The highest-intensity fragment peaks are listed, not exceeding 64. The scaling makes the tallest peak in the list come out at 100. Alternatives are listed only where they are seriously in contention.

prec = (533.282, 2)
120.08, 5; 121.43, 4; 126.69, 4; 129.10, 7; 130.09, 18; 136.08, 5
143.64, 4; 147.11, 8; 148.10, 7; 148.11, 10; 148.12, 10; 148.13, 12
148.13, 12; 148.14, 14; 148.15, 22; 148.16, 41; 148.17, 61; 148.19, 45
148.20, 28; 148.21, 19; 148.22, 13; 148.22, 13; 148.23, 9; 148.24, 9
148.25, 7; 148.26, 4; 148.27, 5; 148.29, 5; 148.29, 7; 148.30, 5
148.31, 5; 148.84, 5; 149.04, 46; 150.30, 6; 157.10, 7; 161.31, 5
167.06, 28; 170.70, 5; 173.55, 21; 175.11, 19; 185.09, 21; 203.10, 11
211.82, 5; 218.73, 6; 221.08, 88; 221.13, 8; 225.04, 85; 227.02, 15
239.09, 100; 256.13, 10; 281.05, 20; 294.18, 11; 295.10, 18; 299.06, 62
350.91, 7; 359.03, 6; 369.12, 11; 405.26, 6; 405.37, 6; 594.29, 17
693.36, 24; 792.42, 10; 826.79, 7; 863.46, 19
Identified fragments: 120.08 (F immonium); 129.10 (y1-18); 130.09 (y1-17); 147.11 (y1); 175.11 (a2); 185.09 (b2-18); 203.10 (b2); 256.13 (b3-18); 294.18 (y2); 594.29 (y5); 693.36 (y6); 792.42 (y7); 863.46 (y8)
First choice: TTAVVNGEFK
ID confidence: 0.99
Mods: none
Molecular formula: C47H76N12O16
Explained intensity: 16%
Cleavages seen: 6 of 9
Observed mass: 1064.549 Da
Residues whose order the peaks leave open: N6-E8

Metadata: Proteins were subjected to digestion with trypsin. MS instrument: Orbitrap Fusion.